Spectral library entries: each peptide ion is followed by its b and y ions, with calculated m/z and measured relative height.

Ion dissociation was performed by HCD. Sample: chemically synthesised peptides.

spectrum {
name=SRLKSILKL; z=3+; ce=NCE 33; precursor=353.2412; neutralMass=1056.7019
mz                 Relative intensity assignment
132.102            354                y1
243.686            10                 y4++
244.140            1000               b2
260.197            707                y2
286.679            222                b5++
343.221            91                 b6++
357.224            232                b3
373.281            313                y3
399.763            20                 b7++
463.811            40                 b8++
485.319            616                b4
572.352            202                b5
685.436            222                b6
798.520            121                b7
}

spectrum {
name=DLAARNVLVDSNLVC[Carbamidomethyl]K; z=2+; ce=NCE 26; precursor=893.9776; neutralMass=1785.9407
mz                 Relative intensity assignment
147.113            80                 y1
307.143            1000               y2
406.212            280                y3
476.782            40                 b9++
519.296            60                 y4
527.294            50                 b5
534.296            40                 b10++
634.833            150                b12++
691.375            410                b13++
720.371            570                y6
740.405            150                b7
744.404            40                 y13++
835.398            250                y7
836.464            750                y15++
853.489            180                b8
934.466            150                y8
952.557            490                b9
1047.550           110                y9
1067.584           680                b10
1268.659           180                b12
1381.743           230                b13
1480.812           410                b14
}

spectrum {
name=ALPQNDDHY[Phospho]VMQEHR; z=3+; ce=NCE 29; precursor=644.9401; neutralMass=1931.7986
mz                 Relative intensity assignment
175.119            66                 y1
185.128            115                b2
312.178            82                 y2
441.220            33                 y3
521.712            16                 y7++
569.279            82                 y4
590.242            33                 y8++
647.755            66                 y9++
700.320            115                y5
705.269            33                 y10++
762.290            262                y11++
799.388            82                 y6
874.846            1000               y13++
1042.418           33                 y7
1179.477           33                 y8
}

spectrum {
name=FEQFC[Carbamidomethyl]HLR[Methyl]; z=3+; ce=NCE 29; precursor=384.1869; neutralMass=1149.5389
mz                 Relative intensity assignment
189.135            620                y1
220.142            300                y3++
277.118            120                b2
300.158            380                y4++
302.219            630                y2
373.692            350                y5++
405.177            40                 b3
437.721            40                 y6++
439.278            1000               y3
502.243            100                y7++
599.308            860                y4
746.377            690                y5
}

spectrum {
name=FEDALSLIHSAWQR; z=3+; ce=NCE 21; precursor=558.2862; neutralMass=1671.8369
mz                 Relative intensity assignment
277.118            314                b2
392.145            71                 b3
392.696            29                 y6++
463.182            29                 b4
505.780            14                 y8++
549.296            157                y9++
576.266            14                 b5
605.838            129                y10++
641.357            129                y11++
647.326            29                 y5
698.870            1000               y12++
763.392            143                y13++
784.385            29                 y6
}

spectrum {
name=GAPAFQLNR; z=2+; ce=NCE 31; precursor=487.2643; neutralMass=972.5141
mz                 Relative intensity assignment
129.066            60                 b2
175.119            130                y1
226.119            100                b3
289.162            70                 y2
297.156            30                 b4
339.190            40                 y5++
402.246            510                y3
423.235            1000               y7++
444.224            60                 b5
530.305            300                y4
677.373            770                y5
685.367            20                 b7
748.410            530                y6
845.463            200                y7
}

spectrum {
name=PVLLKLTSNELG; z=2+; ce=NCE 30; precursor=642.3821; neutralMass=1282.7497
mz                 Relative intensity assignment
189.123            420                y2
197.128            1000               b2
310.213            530                b3
318.166            20                 y3
423.297            250                b4
483.803            90                 b9++
519.241            20                 y5
548.324            710                b10++
551.392            110                b5
604.866            130                b11++
620.289            30                 y6
664.476            130                b6
733.373            30                 y7
765.523            110                b7
852.555            40                 b8
861.468            140                y8
966.598            90                 b9
974.552            130                y9
1087.636           380                y10
1095.641           600                b10
1186.704           60                 y11
}

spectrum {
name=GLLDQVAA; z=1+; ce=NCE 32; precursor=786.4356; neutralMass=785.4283
mz                 Relative intensity assignment
161.092            169                y2
171.113            813                b2
260.160            119                y3
284.197            813                b3
399.224            1000               b4
527.282            729                b5
626.351            678                b6
697.388            237                b7
}

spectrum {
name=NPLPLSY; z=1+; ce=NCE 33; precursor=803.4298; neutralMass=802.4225
mz                 Relative intensity assignment
182.081            60                 y1
212.103            500                b2
269.113            290                y2
325.187            950                b3
382.197            100                y3
422.240            110                b4
479.250            1000               y4
535.324            40                 b5
592.334            100                y5
622.356            20                 b6
689.387            30                 y6
}

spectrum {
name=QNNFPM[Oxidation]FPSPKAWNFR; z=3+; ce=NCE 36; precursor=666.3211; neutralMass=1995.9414
mz                 Relative intensity assignment
175.119            110                y1
243.109            160                b2
357.152            40                 b3
411.224            90                 y6++
436.230            90                 y3
459.751            300                y7++
503.267            40                 y8++
551.793            270                y9++
622.310            170                y4
625.327            270                y10++
693.347            480                y5
698.845            80                 y11++
747.372            260                y12++
821.442            150                y6
918.494            490                y7
1005.526           200                y8
1102.579           1000               y9
1249.648           240                y10
}

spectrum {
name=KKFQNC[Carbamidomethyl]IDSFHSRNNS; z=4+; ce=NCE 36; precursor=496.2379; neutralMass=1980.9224
mz                 Relative intensity assignment
106.050            90                 y1
129.102            330                b2++
202.636            10                 b3++
220.093            10                 y2
257.197            30                 b2
307.165            30                 b7+++
323.687            80                 b5++
334.136            10                 y3
357.668            410                y6++
403.703            20                 b6++
404.266            40                 b3
431.202            120                y7++
446.195            20                 y11+++
460.245            10                 b7++
469.228            20                 b11+++
474.718            310                y8++
484.209            20                 y12+++
490.237            140                y4
517.758            20                 b8++
532.231            1000               y9++
532.324            60                 b4
561.274            30                 b9++
577.269            690                y5
588.773            500                y10++
618.616            180                y15+++
634.808            30                 b10++
646.367            40                 b5
668.789            220                y11++
714.328            370                y6
725.810            60                 y12++
806.398            20                 b6
861.396            70                 y7
948.428            70                 y8
1063.455           80                 y9
}

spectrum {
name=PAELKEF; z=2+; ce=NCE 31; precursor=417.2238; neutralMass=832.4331
mz                 Relative intensity assignment
166.086            520                y1
169.097            700                b2
295.129            30                 y2
298.140            1000               b3
334.684            210                b6++
411.224            320                b4
423.224            500                y3
536.308            250                y4
539.319            70                 b5
665.350            160                y5
668.361            50                 b6
736.388            410                y6
}

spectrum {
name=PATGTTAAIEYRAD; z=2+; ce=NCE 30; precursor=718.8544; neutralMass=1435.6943
mz                 Relative intensity assignment
134.045            10                 y1
169.097            1000               b2
205.082            20                 y2
270.145            550                b3
327.166            210                b4
361.183            120                y3
428.214            210                b5
524.246            490                y4
529.262            90                 b6
600.299            90                 b7
616.817            130                b12++
634.810            50                 y12++
652.336            130                b13++
653.289            580                y5
670.328            20                 y13++
671.336            150                b8
766.373            560                y6
784.420            60                 b9
837.410            860                y7
908.447            700                y8
913.463            60                 b10
1009.495           720                y9
1076.526           20                 b11
1110.543           290                y10
1167.564           580                y11
1268.612           950                y12
1339.649           300                y13
}

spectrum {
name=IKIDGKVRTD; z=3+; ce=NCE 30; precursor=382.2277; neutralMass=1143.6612
mz                 Relative intensity assignment
134.045            10                 y1
235.092            20                 y2
242.186            110                b2
309.682            50                 y5++
338.193            630                y6++
355.270            20                 b3
391.194            160                y3
395.706            330                y7++
452.248            480                y8++
470.297            60                 b4
490.262            580                y4
516.296            1000               y9++
618.357            30                 y5
675.378            300                y6
790.405            450                y7
903.489            140                y8
}